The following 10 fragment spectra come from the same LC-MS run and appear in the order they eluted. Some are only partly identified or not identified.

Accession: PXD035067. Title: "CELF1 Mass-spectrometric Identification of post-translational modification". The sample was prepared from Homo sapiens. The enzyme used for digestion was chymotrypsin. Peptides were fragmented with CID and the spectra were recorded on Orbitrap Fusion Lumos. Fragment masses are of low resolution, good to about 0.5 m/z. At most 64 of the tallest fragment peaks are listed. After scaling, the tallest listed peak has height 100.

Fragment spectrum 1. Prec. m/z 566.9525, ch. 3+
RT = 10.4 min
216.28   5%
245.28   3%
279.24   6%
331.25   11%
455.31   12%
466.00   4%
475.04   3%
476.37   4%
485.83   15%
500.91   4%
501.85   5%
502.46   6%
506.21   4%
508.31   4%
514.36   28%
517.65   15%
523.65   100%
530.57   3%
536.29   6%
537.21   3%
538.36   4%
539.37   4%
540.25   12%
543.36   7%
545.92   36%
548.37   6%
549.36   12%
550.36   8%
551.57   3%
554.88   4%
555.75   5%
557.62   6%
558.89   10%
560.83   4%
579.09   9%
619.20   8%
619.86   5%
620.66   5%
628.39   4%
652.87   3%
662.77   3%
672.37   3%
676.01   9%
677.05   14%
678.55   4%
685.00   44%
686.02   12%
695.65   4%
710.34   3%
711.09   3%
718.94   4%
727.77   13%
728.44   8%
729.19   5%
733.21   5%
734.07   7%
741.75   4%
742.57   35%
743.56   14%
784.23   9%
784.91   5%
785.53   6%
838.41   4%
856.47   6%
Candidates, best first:
#1 SKDPN[Deamidated]EKRDHM[Oxidation]VLL (95%)
Share of listed intensity explained: 48%
Neutral mass: 1697.836 Da
Fragment ions:
216.28   5% [b2]
245.28   3% [y2]
279.24   6% [?]
331.25   11% [b3]
455.31   12% [?]
466.00   4% [?]
475.04   3% [?]
476.37   4% [?]
485.83   15% [b12^3]
500.91   4% [?]
501.85   5% [?]
502.46   6% [?]
506.21   4% [?]
508.31   4% [?]
514.36   28% [y8^2]
517.65   15% [?]
523.65   100% [b13^3]
530.57   3% [?]
536.29   6% [?]
537.21   3% [?]
538.36   4% [?]
539.37   4% [?]
540.25   12% [?]
543.36   7% [b5]
545.92   36% [?]
548.37   6% [?]
549.36   12% [?]
550.36   8% [?]
551.57   3% [?]
554.88   4% [?]
555.75   5% [?]
557.62   6% [?]
558.89   10% [?]
560.83   4% [?]
579.09   9% [y9^2]
619.20   8% [?]
619.86   5% [?]
620.66   5% [?]
628.39   4% [y5]
652.87   3% [?]
662.77   3% [?]
672.37   3% [b6]
676.01   9% [y11-18^2]
677.05   14% [?]
678.55   4% [?]
685.00   44% [y11^2]
686.02   12% [?]
695.65   4% [?]
710.34   3% [?]
711.09   3% [?]
718.94   4% [?]
727.77   13% [b12^2]
728.44   8% [?]
729.19   5% [?]
733.21   5% [?]
734.07   7% [?]
741.75   4% [?]
742.57   35% [y12^2]
743.56   14% [?]
784.23   9% [b13^2]
784.91   5% [?]
785.53   6% [?]
838.41   4% [?]
856.47   6% [?]

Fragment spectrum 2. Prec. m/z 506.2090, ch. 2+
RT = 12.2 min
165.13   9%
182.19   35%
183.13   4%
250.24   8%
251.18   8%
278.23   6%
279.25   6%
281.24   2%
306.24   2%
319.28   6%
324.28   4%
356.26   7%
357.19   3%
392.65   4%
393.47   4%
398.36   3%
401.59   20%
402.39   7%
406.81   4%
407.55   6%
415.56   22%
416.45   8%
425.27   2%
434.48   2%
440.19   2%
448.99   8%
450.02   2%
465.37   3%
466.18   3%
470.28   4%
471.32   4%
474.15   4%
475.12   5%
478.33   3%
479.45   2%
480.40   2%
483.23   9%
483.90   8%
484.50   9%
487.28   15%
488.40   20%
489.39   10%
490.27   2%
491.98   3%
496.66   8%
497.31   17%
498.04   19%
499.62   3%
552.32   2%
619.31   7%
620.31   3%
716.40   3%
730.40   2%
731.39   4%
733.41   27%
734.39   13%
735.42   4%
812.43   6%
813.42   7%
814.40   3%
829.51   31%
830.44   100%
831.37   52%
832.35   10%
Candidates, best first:
#1 N[Deamidated]YNSHNVY (70%)
#2 NYN[Deamidated]SHNVY (20%)
#3 NYNSHN[Deamidated]VY (5%)
The site of the modification is ambiguous.
Neutral mass: 1010.403 Da
Fragment ions for the first candidate:
165.13   9% [y1-17]
182.19   35% [y1]
183.13   4% [?]
250.24   8% [?]
251.18   8% [a2]
278.23   6% [?]
279.25   6% [?]
281.24   2% [y2]
306.24   2% [?]
319.28   6% [?]
324.28   4% [?]
356.26   7% [?]
357.19   3% [?]
392.65   4% [?]
393.47   4% [?]
398.36   3% [?]
401.59   20% [?]
402.39   7% [?]
406.81   4% [?]
407.55   6% [?]
415.56   22% [?]
416.45   8% [?]
425.27   2% [?]
434.48   2% [?]
440.19   2% [?]
448.99   8% [?]
450.02   2% [?]
465.37   3% [?]
466.18   3% [?]
470.28   4% [?]
471.32   4% [?]
474.15   4% [?]
475.12   5% [?]
478.33   3% [?]
479.45   2% [?]
480.40   2% [?]
483.23   9% [?]
483.90   8% [?]
484.50   9% [?]
487.28   15% [?]
488.40   20% [?]
489.39   10% [?]
490.27   2% [?]
491.98   3% [?]
496.66   8% [?]
497.31   17% [precursor-18^2]
498.04   19% [?]
499.62   3% [?]
552.32   2% [?]
619.31   7% [y5]
620.31   3% [y5 M+1]
716.40   3% [y6-17]
730.40   2% [?]
731.39   4% [b6]
733.41   27% [y6]
734.39   13% [y6 M+1]
735.42   4% [?]
812.43   6% [b7-18]
813.42   7% [b7-17]
814.40   3% [b7-17 M+1]
829.51   31% [?]
830.44   100% [b7]
831.37   52% [b7 M+1]
832.35   10% [?]

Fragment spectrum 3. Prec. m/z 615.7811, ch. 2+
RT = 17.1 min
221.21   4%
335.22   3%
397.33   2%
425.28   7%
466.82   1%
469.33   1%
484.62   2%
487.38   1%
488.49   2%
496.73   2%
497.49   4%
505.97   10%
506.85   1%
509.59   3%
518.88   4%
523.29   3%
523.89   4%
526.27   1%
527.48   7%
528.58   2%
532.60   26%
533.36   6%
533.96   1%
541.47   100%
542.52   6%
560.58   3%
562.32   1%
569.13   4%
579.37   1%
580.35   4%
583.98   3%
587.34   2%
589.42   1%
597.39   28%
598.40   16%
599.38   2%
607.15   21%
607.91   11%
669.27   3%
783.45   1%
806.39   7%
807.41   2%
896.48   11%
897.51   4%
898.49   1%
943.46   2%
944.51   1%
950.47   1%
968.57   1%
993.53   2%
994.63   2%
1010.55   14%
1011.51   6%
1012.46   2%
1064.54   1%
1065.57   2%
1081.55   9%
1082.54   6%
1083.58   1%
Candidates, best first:
#1 SSLHPM[Oxidation]GGLNAM (99%)
Share of listed intensity explained: 55%
Neutral mass: 1229.548 Da
Fragment ions:
221.21   4% [y2]
335.22   3% [y3]
397.33   2% [?]
425.28   7% [b4]
466.82   1% [?]
469.33   1% [?]
484.62   2% [?]
487.38   1% [?]
488.49   2% [?]
496.73   2% [?]
497.49   4% [?]
505.97   10% [b10^2]
506.85   1% [?]
509.59   3% [?]
518.88   4% [?]
523.29   3% [?]
523.89   4% [?]
526.27   1% [?]
527.48   7% [?]
528.58   2% [?]
532.60   26% [?]
533.36   6% [?]
533.96   1% [?]
541.47   100% [b11^2]
542.52   6% [?]
560.58   3% [?]
562.32   1% [?]
569.13   4% [?]
579.37   1% [?]
580.35   4% [?]
583.98   3% [?]
587.34   2% [?]
589.42   1% [?]
597.39   28% [?]
598.40   16% [?]
599.38   2% [?]
607.15   21% [precursor-18^2]
607.91   11% [?]
669.27   3% [b6]
783.45   1% [?]
806.39   7% [y8]
807.41   2% [y8 M+1]
896.48   11% [b9]
897.51   4% [b9 M+1]
898.49   1% [?]
943.46   2% [y9]
944.51   1% [y9 M+1]
950.47   1% [?]
968.57   1% [?]
993.53   2% [?]
994.63   2% [?]
1010.55   14% [b10]
1011.51   6% [b10 M+1]
1012.46   2% [?]
1064.54   1% [?]
1065.57   2% [?]
1081.55   9% [b11]
1082.54   6% [b11 M+1]
1083.58   1% [?]

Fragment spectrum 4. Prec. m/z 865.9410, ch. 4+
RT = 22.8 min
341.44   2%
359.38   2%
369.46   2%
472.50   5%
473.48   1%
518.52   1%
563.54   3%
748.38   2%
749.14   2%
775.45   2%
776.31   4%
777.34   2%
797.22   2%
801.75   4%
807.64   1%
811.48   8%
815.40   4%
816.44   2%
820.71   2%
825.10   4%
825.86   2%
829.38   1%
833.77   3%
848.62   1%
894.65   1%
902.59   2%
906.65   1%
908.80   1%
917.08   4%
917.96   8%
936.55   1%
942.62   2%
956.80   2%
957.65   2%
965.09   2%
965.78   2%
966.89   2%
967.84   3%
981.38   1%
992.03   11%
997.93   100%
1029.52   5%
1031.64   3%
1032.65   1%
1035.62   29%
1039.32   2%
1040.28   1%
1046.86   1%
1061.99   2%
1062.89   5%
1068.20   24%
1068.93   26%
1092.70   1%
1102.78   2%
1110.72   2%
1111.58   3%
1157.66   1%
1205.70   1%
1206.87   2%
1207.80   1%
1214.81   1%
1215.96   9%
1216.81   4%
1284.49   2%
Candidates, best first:
#1 MKVLPGMHHPIQMKPADSEKNNAVEDRKLF (99%)
Share of listed intensity explained: 16%
Neutral mass: 3459.735 Da
Fragment ions:
341.44   2% [?]
359.38   2% [?]
369.46   2% [?]
472.50   5% [b4]
473.48   1% [b4 M+1]
518.52   1% [?]
563.54   3% [y4]
748.38   2% [?]
749.14   2% [?]
775.45   2% [y13^2]
776.31   4% [?]
777.34   2% [?]
797.22   2% [?]
801.75   4% [?]
807.64   1% [?]
811.48   8% [?]
815.40   4% [?]
816.44   2% [?]
820.71   2% [?]
825.10   4% [?]
825.86   2% [?]
829.38   1% [?]
833.77   3% [?]
848.62   1% [?]
894.65   1% [?]
902.59   2% [?]
906.65   1% [?]
908.80   1% [?]
917.08   4% [y16^2]
917.96   8% [?]
936.55   1% [?]
942.62   2% [?]
956.80   2% [?]
957.65   2% [?]
965.09   2% [y25^3]
965.78   2% [?]
966.89   2% [?]
967.84   3% [?]
981.38   1% [?]
992.03   11% [?]
997.93   100% [?]
1029.52   5% [?]
1031.64   3% [b9]
1032.65   1% [b9 M+1]
1035.62   29% [?]
1039.32   2% [?]
1040.28   1% [?]
1046.86   1% [?]
1061.99   2% [?]
1062.89   5% [?]
1068.20   24% [y28^3]
1068.93   26% [?]
1092.70   1% [?]
1102.78   2% [?]
1110.72   2% [?]
1111.58   3% [?]
1157.66   1% [?]
1205.70   1% [?]
1206.87   2% [?]
1207.80   1% [?]
1214.81   1% [?]
1215.96   9% [y21^2]
1216.81   4% [?]
1284.49   2% [?]

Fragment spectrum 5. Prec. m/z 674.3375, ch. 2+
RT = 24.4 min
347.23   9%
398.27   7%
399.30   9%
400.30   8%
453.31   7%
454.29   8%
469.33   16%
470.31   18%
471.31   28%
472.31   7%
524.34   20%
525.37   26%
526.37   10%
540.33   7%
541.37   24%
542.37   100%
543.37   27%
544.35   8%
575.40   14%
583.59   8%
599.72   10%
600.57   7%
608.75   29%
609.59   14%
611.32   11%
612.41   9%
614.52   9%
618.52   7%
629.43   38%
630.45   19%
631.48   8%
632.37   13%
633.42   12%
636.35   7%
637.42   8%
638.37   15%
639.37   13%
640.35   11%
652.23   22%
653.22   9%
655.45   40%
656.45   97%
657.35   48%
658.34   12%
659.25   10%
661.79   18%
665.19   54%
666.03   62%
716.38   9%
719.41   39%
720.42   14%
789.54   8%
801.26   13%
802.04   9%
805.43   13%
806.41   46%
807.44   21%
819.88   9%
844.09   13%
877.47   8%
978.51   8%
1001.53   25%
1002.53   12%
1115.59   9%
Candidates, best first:
#1 LQQTASSGN[Deamidated]LNTL (95%)
Share of listed intensity explained: 48%
Neutral mass: 1346.660 Da
Fragment ions:
347.23   9% [y3]
398.27   7% [?]
399.30   9% [?]
400.30   8% [?]
453.31   7% [b4-18]
454.29   8% [b4-17]
469.33   16% [?]
470.31   18% [?]
471.31   28% [b4]
472.31   7% [b4 M+1]
524.34   20% [b5-18]
525.37   26% [b5-17]
526.37   10% [b5-17 M+1]
540.33   7% [?]
541.37   24% [?]
542.37   100% [b5]
543.37   27% [b5 M+1]
544.35   8% [?]
575.40   14% [y5]
583.59   8% [?]
599.72   10% [?]
600.57   7% [?]
608.75   29% [?]
609.59   14% [?]
611.32   11% [b6-18]
612.41   9% [?]
614.52   9% [?]
618.52   7% [?]
629.43   38% [b6]
630.45   19% [b6 M+1]
631.48   8% [?]
632.37   13% [y6]
633.42   12% [?]
636.35   7% [?]
637.42   8% [?]
638.37   15% [?]
639.37   13% [?]
640.35   11% [?]
652.23   22% [?]
653.22   9% [?]
655.45   40% [?]
656.45   97% [?]
657.35   48% [?]
658.34   12% [?]
659.25   10% [?]
661.79   18% [?]
665.19   54% [precursor-18^2]
666.03   62% [?]
716.38   9% [b7]
719.41   39% [y7]
720.42   14% [y7 M+1]
789.54   8% [y8-17]
801.26   13% [?]
802.04   9% [?]
805.43   13% [?]
806.41   46% [y8]
807.44   21% [y8 M+1]
819.88   9% [?]
844.09   13% [?]
877.47   8% [y9]
978.51   8% [y10]
1001.53   25% [b10]
1002.53   12% [b10 M+1]
1115.59   9% [b11]

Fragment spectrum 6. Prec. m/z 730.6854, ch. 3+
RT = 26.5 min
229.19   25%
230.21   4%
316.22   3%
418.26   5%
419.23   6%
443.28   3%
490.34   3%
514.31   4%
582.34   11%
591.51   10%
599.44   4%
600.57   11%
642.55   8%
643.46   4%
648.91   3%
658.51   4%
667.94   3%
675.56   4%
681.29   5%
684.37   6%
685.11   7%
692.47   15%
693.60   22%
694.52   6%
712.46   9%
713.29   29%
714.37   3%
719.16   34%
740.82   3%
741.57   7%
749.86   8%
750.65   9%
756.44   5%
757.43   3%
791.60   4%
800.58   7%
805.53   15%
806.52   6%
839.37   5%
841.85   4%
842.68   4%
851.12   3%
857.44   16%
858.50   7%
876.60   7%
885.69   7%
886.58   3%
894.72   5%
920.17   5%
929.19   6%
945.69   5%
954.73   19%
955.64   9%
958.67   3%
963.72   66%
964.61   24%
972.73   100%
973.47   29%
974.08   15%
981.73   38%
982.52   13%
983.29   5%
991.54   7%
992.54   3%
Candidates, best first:
#1 AAAASAAQNTPSGTN[Deamidated]ALTTSSSPL (70%)
#2 AAAASAAQN[Deamidated]TPSGTNALTTSSSPL (20%)
The site of the modification is ambiguous.
Neutral mass: 2189.034 Da
Fragment ions for the first candidate:
229.19   25% [y2]
230.21   4% [?]
316.22   3% [y3]
418.26   5% [?]
419.23   6% [?]
443.28   3% [b6]
490.34   3% [y5]
514.31   4% [b7]
582.34   11% [?]
591.51   10% [y6]
599.44   4% [?]
600.57   11% [b14^2]
642.55   8% [b8]
643.46   4% [b8 M+1]
648.91   3% [?]
658.51   4% [?]
667.94   3% [?]
675.56   4% [?]
681.29   5% [?]
684.37   6% [?]
685.11   7% [?]
692.47   15% [y7]
693.60   22% [b16^2]
694.52   6% [?]
712.46   9% [?]
713.29   29% [?]
714.37   3% [?]
719.16   34% [?]
740.82   3% [?]
741.57   7% [?]
749.86   8% [b17^2]
750.65   9% [?]
756.44   5% [b9]
757.43   3% [?]
791.60   4% [?]
800.58   7% [b18^2]
805.53   15% [y8]
806.52   6% [y8 M+1]
839.37   5% [?]
841.85   4% [?]
842.68   4% [?]
851.12   3% [b19^2]
857.44   16% [b10]
858.50   7% [?]
876.60   7% [y9]
885.69   7% [?]
886.58   3% [?]
894.72   5% [?]
920.17   5% [?]
929.19   6% [?]
945.69   5% [?]
954.73   19% [b11]
955.64   9% [b11 M+1]
958.67   3% [?]
963.72   66% [?]
964.61   24% [?]
972.73   100% [b22-18^2]
973.47   29% [?]
974.08   15% [?]
981.73   38% [b22^2]
982.52   13% [?]
983.29   5% [?]
991.54   7% [y10]
992.54   3% [y10 M+1]

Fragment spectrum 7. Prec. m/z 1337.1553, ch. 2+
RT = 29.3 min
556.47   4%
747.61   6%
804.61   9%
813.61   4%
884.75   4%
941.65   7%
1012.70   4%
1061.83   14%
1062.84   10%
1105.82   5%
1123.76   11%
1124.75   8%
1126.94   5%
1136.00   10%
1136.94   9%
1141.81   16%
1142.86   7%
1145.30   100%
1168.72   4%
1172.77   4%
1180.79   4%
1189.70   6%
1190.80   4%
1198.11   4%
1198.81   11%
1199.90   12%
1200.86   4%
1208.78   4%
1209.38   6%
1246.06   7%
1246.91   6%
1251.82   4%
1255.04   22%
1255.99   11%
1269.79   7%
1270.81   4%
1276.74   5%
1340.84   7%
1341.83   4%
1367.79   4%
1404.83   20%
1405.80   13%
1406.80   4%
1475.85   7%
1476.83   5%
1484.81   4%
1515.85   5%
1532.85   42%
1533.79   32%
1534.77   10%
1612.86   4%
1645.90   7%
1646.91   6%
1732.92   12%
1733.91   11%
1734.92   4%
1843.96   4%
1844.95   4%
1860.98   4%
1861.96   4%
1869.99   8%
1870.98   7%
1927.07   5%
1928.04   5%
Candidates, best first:
#1 N[Deamidated]QNLLTQQSIGAAGSQKEGPEGANLF (50%)
#2 NQN[Deamidated]LLTQQSIGAAGSQKEGPEGANLF (30%)
#3 NQ[Deamidated]NLLTQQSIGAAGSQKEGPEGANLF (5%)
#4 NQNLLTQ[Deamidated]QSIGAAGSQKEGPEGANLF (5%)
The site of the modification is ambiguous.
Neutral mass: 2672.296 Da
Fragment ions for the first candidate:
556.47   4% [a5]
747.61   6% [y7]
804.61   9% [y8]
813.61   4% [b7]
884.75   4% [?]
941.65   7% [b8]
1012.70   4% [?]
1061.83   14% [y10]
1062.84   10% [y10 M+1]
1105.82   5% [?]
1123.76   11% [b10-18]
1124.75   8% [?]
1126.94   5% [?]
1136.00   10% [?]
1136.94   9% [?]
1141.81   16% [b10]
1142.86   7% [b10 M+1]
1145.30   100% [?]
1168.72   4% [?]
1172.77   4% [y11-17]
1180.79   4% [b11-18]
1189.70   6% [y11]
1190.80   4% [y11 M+1]
1198.11   4% [?]
1198.81   11% [b11]
1199.90   12% [?]
1200.86   4% [?]
1208.78   4% [?]
1209.38   6% [?]
1246.06   7% [?]
1246.91   6% [?]
1251.82   4% [b12-18]
1255.04   22% [b25^2]
1255.99   11% [?]
1269.79   7% [b12]
1270.81   4% [b12 M+1]
1276.74   5% [y12]
1340.84   7% [b13]
1341.83   4% [b13 M+1]
1367.79   4% [?]
1404.83   20% [y14]
1405.80   13% [y14 M+1]
1406.80   4% [?]
1475.85   7% [y15]
1476.83   5% [y15 M+1]
1484.81   4% [b15]
1515.85   5% [y16-17]
1532.85   42% [y16]
1533.79   32% [y16 M+1]
1534.77   10% [?]
1612.86   4% [b16]
1645.90   7% [y17]
1646.91   6% [y17 M+1]
1732.92   12% [y18]
1733.91   11% [y18 M+1]
1734.92   4% [?]
1843.96   4% [y19-17]
1844.95   4% [y19-17 M+1]
1860.98   4% [y19]
1861.96   4% [y19 M+1]
1869.99   8% [b18]
1870.98   7% [b18 M+1]
1927.07   5% [b19]
1928.04   5% [b19 M+1]

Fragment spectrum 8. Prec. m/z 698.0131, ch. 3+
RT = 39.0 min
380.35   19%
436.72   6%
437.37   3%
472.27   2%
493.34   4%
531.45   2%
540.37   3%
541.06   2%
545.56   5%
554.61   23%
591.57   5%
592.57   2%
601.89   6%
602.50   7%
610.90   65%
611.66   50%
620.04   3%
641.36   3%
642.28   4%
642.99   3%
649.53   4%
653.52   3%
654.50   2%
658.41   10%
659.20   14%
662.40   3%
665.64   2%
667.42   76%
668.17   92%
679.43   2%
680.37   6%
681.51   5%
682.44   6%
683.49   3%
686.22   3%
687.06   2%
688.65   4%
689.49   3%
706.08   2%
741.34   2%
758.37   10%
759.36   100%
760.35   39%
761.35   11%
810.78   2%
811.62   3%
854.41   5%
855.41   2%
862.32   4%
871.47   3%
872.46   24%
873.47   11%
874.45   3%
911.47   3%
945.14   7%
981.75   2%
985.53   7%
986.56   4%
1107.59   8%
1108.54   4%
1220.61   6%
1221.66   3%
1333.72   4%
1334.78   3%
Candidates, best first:
#1 QQNTPIGDGPVLLPDN[Deamidated]HYL (85%)
#2 anything else (15%)
Share of listed intensity explained: 60%
Neutral mass: 2091.017 Da
Fragment ions:
380.35   19% [y6^2]
436.72   6% [y7^2]
437.37   3% [?]
472.27   2% [b4]
493.34   4% [?]
531.45   2% [?]
540.37   3% [?]
541.06   2% [?]
545.56   5% [?]
554.61   23% [b11^2]
591.57   5% [y10^2]
592.57   2% [?]
601.89   6% [?]
602.50   7% [?]
610.90   65% [b12^2]
611.66   50% [?]
620.04   3% [y11^2]
641.36   3% [?]
642.28   4% [?]
642.99   3% [?]
649.53   4% [?]
653.52   3% [?]
654.50   2% [?]
658.41   10% [b13-18^2]
659.20   14% [?]
662.40   3% [y5]
665.64   2% [?]
667.42   76% [b13^2]
668.17   92% [?]
679.43   2% [?]
680.37   6% [?]
681.51   5% [?]
682.44   6% [b6]
683.49   3% [b6 M+1]
686.22   3% [?]
687.06   2% [?]
688.65   4% [?]
689.49   3% [?]
706.08   2% [y13^2]
741.34   2% [y6-18]
758.37   10% [?]
759.36   100% [y6]
760.35   39% [y6 M+1]
761.35   11% [?]
810.78   2% [?]
811.62   3% [?]
854.41   5% [?]
855.41   2% [?]
862.32   4% [?]
871.47   3% [?]
872.46   24% [y7]
873.47   11% [y7 M+1]
874.45   3% [?]
911.47   3% [b9]
945.14   7% [?]
981.75   2% [?]
985.53   7% [y8]
986.56   4% [y8 M+1]
1107.59   8% [b11]
1108.54   4% [b11 M+1]
1220.61   6% [b12]
1221.66   3% [?]
1333.72   4% [b13]
1334.78   3% [b13 M+1]

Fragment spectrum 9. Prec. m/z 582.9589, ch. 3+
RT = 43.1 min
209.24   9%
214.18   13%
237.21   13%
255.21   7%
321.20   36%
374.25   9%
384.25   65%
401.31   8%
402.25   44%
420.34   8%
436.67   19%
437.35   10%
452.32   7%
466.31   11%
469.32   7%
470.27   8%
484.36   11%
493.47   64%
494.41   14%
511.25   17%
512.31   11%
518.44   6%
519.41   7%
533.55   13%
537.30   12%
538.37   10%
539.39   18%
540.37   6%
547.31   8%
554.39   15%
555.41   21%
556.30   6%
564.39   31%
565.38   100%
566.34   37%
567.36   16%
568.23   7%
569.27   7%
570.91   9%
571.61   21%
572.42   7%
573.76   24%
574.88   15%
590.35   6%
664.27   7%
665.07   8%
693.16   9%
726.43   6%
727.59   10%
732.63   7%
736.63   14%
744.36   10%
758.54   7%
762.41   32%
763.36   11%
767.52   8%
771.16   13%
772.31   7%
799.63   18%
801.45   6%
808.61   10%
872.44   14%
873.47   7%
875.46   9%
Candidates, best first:
#1 NVGSLAGMAALN[Deamidated]GGLGSSGL (90%)
Share of listed intensity explained: 33%
Neutral mass: 1745.855 Da
Fragment ions:
209.24   9% [?]
214.18   13% [b2]
237.21   13% [?]
255.21   7% [?]
321.20   36% [?]
374.25   9% [?]
384.25   65% [?]
401.31   8% [?]
402.25   44% [y5-18]
420.34   8% [y5]
436.67   19% [b10^2]
437.35   10% [?]
452.32   7% [?]
466.31   11% [?]
469.32   7% [?]
470.27   8% [?]
484.36   11% [b11-18^2]
493.47   64% [b11^2]
494.41   14% [?]
511.25   17% [?]
512.31   11% [?]
518.44   6% [?]
519.41   7% [?]
533.55   13% [?]
537.30   12% [?]
538.37   10% [?]
539.39   18% [?]
540.37   6% [?]
547.31   8% [?]
554.39   15% [?]
555.41   21% [?]
556.30   6% [?]
564.39   31% [?]
565.38   100% [?]
566.34   37% [?]
567.36   16% [?]
568.23   7% [?]
569.27   7% [?]
570.91   9% [?]
571.61   21% [?]
572.42   7% [?]
573.76   24% [?]
574.88   15% [?]
590.35   6% [y7]
664.27   7% [?]
665.07   8% [?]
693.16   9% [b16^2]
726.43   6% [?]
727.59   10% [b17-18^2]
732.63   7% [?]
736.63   14% [b17^2]
744.36   10% [y9-18]
758.54   7% [?]
762.41   32% [y9]
763.36   11% [y9 M+1]
767.52   8% [?]
771.16   13% [b18-18^2]
772.31   7% [?]
799.63   18% [b19-18^2]
801.45   6% [b9]
808.61   10% [b19^2]
872.44   14% [b10]
873.47   7% [b10 M+1]
875.46   9% [y10]

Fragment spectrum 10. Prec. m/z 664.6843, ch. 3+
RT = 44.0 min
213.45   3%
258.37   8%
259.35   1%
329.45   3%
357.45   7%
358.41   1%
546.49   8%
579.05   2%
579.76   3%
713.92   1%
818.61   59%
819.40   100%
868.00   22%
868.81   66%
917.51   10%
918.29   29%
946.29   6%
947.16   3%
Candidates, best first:
#1 TGVVPILVELDGDVN[Ammonia-loss]GHKF (30%)
#2 anything else (70%)
Neutral mass: 1991.031 Da
Fragment ions:
213.45   3% [?]
258.37   8% [b3]
259.35   1% [?]
329.45   3% [?]
357.45   7% [b4]
358.41   1% [b4 M+1]
546.49   8% [?]
579.05   2% [?]
579.76   3% [?]
713.92   1% [?]
818.61   59% [y15^2]
819.40   100% [?]
868.00   22% [y16^2]
868.81   66% [?]
917.51   10% [y17^2]
918.29   29% [?]
946.29   6% [y18^2]
947.16   3% [?]